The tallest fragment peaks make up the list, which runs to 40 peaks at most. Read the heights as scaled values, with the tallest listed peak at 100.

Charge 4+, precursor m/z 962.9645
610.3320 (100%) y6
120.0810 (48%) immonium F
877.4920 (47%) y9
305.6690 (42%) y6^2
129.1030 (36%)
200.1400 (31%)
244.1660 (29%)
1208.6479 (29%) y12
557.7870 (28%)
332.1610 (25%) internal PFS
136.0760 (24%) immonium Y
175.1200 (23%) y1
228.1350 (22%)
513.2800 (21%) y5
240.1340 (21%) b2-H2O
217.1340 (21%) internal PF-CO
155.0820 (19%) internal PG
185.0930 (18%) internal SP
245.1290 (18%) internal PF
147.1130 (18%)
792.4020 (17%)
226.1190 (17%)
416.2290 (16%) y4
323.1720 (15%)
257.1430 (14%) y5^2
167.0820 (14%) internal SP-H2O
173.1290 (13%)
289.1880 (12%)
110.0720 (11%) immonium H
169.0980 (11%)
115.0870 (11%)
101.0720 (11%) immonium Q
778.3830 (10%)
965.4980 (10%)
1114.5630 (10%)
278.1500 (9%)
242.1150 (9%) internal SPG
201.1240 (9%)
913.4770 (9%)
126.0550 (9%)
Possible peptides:
- EKT(ph)PPPEDAAVNPLHQTLAYDATTPFSPGLPPPSGR, 0.35
- EKTPPPEDAAVNPLHQTLAYDATT(ph)PFSPGLPPPSGR, 0.15
- EKTPPPEDAAVNPLHQTLAY(ph)DATTPFSPGLPPPSGR, 0.05

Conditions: Source species: Neurospora crassa. Sample conditions: strain: FGSC 2489; genotype: wild type; medium: Vogel's salts, pre-grown on 2% sucrose; treatment: cellobiose; dose: 0.5%; time: 2 minute; extract: IMAC phosphopeptide enrichment. Protein digestion was performed with trypsin. Spectra from Q Exactive.